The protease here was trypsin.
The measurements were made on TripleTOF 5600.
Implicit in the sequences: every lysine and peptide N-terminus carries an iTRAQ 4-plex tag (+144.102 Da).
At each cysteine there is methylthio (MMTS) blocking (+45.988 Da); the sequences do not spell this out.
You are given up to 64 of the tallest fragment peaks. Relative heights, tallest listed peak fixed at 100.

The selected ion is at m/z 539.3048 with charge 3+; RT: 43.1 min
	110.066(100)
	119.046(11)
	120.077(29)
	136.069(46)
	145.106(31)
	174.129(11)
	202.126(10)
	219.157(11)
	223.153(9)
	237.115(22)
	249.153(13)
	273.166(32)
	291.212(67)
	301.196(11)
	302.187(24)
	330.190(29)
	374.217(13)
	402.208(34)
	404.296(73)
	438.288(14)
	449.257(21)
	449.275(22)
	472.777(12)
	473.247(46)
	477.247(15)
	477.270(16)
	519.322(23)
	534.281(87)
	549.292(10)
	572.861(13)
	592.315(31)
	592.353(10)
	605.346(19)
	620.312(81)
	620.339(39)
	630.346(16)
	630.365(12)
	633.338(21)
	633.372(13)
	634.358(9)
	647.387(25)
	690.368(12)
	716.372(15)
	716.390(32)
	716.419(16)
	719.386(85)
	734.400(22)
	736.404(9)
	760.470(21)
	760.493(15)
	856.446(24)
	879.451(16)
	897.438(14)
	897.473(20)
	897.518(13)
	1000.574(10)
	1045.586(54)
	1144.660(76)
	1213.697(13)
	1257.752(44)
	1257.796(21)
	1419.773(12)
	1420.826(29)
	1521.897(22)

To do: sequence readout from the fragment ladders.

A neutral mass of 1614.893 Da follows from the precursor at m/z 539.3048 with charge 3+.

With water plus a proton (19.018) as the starting point, the y ladder from the C-terminus reads:
y1 291.212: +272.194 = K(+144.10)
y2 404.296: +113.084 = L/I
y3 519.322: +115.026 = D
y4 647.387: +128.065 = Q
y5 760.470: +113.083 = L/I
y6 897.518: +137.048 = H
Difference between MH+ and the last y ion: 718.38 = a gap, left open

b series from the N-terminal end, starting value H+ (1.007):
b1 273.166: +272.159 = Q with the terminal +144.10
b2 402.208: +129.042 = E
b3 473.247: +71.039 = A
b4 620.312: +147.065 = F
b5 719.386: +99.074 = V
b6 856.446: +137.060 = H

The peptide QEAFVHLQDLK is the match, with a theoretical mass of 1614.897 Da. The masses do not tell L from I, so that choice is not read from the ladders.

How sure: 99%
Peak annotations: 273.166 b1; 291.212 y1; 374.217 a2; 402.208 b2; 404.296 y2; 449.275 y6^2+; 473.247 b3; 519.322 y3; 549.292 b8^2+; 592.315 a4; 620.312 b4; 630.365 y4-NH3; 647.387 y4; 719.386 b5; 760.470 y5; 856.446 b6; 897.518 y6